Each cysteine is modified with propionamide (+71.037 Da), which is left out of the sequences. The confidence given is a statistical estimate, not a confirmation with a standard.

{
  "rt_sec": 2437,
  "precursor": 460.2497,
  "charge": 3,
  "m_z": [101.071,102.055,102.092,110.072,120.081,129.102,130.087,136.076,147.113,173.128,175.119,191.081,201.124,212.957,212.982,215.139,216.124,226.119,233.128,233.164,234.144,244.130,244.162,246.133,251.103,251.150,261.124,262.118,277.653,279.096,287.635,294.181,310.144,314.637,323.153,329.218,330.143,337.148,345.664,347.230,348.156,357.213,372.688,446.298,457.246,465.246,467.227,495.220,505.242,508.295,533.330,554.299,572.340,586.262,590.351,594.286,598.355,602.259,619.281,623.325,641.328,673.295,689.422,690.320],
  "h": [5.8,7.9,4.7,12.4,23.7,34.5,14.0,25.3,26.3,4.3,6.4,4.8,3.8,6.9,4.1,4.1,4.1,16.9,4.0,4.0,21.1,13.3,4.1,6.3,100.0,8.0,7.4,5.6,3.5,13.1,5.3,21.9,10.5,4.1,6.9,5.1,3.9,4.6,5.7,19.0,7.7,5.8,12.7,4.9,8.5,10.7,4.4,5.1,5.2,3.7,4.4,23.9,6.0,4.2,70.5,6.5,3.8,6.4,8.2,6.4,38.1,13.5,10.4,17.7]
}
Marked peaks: 120.081 is imm F, 129.102 is y(1)-H2O, 130.087 is y(1)-NH3, 147.113 is y(1), 173.128 is LS-CO internal, 201.124 is LS internal, 215.139 is y(4)-NH3^2+, 226.119 is b(2)-H2O, 234.144 is y(2), 244.130 is b(2), 262.118 is NF internal, 310.144 is b(5)^2+, 329.218 is y(3)-H2O, 337.148 is b(6)-NH3^2+, 345.664 is b(6)^2+, 347.230 is y(3), 357.213 is GSVL internal, 446.298 is y(4), 467.227 is b(9)^2+, 505.242 is b(4), 533.330 is y(5), 572.340 is y(6)-H2O, 590.351 is y(6), 602.259 is b(5)-NH3, 619.281 is b(5), 673.295 is b(6)-NH3, 689.422 is y(7), 690.320 is b(6)
Top hit: DKNFNAVGSVLSK - 99%
Modifications: none; Chemical formula: C60H99N17O20; Mass error: +1.5 ppm; Bonds covered: 10 of 12; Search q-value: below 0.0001; Protein's organism: Bos taurus; Order not shown by the fragments: D1-K2, N3-F4

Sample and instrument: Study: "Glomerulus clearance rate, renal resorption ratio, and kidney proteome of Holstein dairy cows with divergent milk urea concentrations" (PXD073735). The biological source of the sample is Bos taurus. Sample details: strain: German Holstein; material: kidney cortex and medulla; medium: total mixed ration, 15% crude protein. The protease here was trypsin. Instrument of acquisition: Q Exactive HF.